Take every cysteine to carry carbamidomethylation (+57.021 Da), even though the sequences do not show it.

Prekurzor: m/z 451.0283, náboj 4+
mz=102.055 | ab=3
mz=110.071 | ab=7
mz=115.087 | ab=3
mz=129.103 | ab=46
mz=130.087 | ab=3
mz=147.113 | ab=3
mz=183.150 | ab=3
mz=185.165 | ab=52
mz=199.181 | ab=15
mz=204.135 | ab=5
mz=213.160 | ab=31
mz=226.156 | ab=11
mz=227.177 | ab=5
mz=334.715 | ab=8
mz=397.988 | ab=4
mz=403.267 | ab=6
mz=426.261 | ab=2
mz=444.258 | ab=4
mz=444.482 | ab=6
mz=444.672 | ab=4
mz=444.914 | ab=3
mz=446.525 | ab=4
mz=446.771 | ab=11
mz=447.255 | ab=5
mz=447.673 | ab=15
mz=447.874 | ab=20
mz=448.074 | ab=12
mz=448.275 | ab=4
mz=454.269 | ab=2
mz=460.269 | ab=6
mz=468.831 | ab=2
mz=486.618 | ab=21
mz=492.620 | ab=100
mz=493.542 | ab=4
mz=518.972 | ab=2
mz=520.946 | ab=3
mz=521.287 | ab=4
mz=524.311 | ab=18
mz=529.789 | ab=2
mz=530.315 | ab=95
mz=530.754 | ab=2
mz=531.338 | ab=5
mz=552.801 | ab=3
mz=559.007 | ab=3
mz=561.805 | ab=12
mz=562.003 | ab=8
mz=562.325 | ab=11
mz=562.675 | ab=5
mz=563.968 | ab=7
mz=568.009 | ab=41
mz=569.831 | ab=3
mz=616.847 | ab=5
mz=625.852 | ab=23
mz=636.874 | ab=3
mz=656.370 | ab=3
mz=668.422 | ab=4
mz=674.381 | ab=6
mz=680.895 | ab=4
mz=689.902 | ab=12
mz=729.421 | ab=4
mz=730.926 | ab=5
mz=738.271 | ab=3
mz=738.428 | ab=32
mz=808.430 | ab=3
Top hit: VLLPKKTESHHKAKGK (very high, 99%)
Theoretical neutral mass: 1800.0734 Da
Mass error: +5.9 ppm
Explained intensity: 73%
Backbone bonds with an ion: 10 of 15
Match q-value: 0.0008
Order not fixed by the main ion series: T7-H10, H11-K12, A13-K14
Annotation:
102.06,E immonium
110.07,H immonium
129.10,y1-18
130.09,y1-17
147.11,y1
185.17,a2
199.18,int LL-28
204.14,y2
213.16,b2
226.16,int PK
227.18,int LL
334.72,y6^2+
397.99,y14^4+
403.27,y4
426.26,y15^4+
446.53,p-18^4+
446.77,p-17^4+
460.27,y12^3+
492.62,y13^3+
530.32,y14^3+
552.80,y10-18^2+
561.81,y10^2+
568.01,y15^3+
616.85,y11-18^2+
625.85,y11^2+
668.42,y6
680.90,y12-18^2+
689.90,y12^2+
729.42,y13-18^2+
738.43,y13^2+

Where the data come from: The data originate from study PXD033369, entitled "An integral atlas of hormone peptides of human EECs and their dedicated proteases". Taxonomy: Homo sapiens. Human ileum-derived organoids with doxycycline-inducible NEUROG3 were differentiated into enteroendocrine cells to study prohormone processing. CRISPR-Cas9 knockouts of hormone-processing proteases (PCSK1, PCSK2, PCSK1/PCSK2, CPE, CPB1 and others) were compared with parental and wild-type sibling clones by peptidomics of intracellular lysates and stimulated secretomes, in technical triplicates. Recorded for this sample: genotype: wild type. Enzyme: none (no digestion step). Instrument: Orbitrap Exploris 480.